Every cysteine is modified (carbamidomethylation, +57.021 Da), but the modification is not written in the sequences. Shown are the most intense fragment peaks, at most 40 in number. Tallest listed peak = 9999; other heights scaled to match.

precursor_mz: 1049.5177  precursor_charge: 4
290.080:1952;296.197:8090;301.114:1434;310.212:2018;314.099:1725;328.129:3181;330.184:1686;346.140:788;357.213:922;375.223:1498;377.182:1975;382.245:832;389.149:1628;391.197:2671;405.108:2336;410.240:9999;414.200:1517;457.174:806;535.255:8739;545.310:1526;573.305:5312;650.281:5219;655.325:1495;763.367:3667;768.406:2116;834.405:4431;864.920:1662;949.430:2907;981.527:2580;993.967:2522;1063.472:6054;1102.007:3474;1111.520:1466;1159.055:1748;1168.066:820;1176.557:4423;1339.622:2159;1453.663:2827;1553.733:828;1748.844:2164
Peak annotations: 375.22 (y3 +EVK), 535.26 (y4 +C), 650.28 (y5 +D), 763.37 (y6 +L), 834.41 (y7 +A), 949.43 (y8 +D), 1063.47 (y9 +N), 1176.56 (y10 +L), 1339.62 (y11 +Y), 1453.66 (y12 +N), 1748.84 (y15 +PVV), 330.18 (b3 +VMV), 655.33 (b6 +TSH), 768.41 (b7 +L), 981.53 (b9 +GR), 864.92 (b16++), 993.97 (b18++ +EE), 357.21 (y3-H2O), 1102.01 (b20-H2O++), 1159.06 (b21-NH3++), 290.08 (internal CE), 296.20 (internal PVV), 301.11 (internal NDA), 310.21 (internal LPV), 377.18 (internal VNY), 389.15 (internal LDC), 391.20 (internal NYL), 405.11 (internal DCE), 410.24 (internal PVVN), 414.20 (internal LNDA), 573.31 (internal PVVNY)
Leading candidate: VMVTSHLGRPTEGEYAEEFSLLPVVNYLNDALDCEVK
Conf.: 90%
Mods: only the fixed ones
Bond coverage: 17 of 36
Organism: Vibrio anguillarum
Measured neutral mass: 4194.042 Da
Residues whose order the peaks leave open: V1-V3, T4-H6, G8-R9, P10-A16, F19-L22, P23-V25, E35-K37

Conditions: Taxonomy: Vibrio anguillarum. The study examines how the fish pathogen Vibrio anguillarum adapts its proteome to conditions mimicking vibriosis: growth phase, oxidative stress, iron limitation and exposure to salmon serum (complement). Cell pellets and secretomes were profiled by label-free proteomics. The digest was prepared with trypsin. Precursors were fragmented using HCD; instrument: Q Exactive.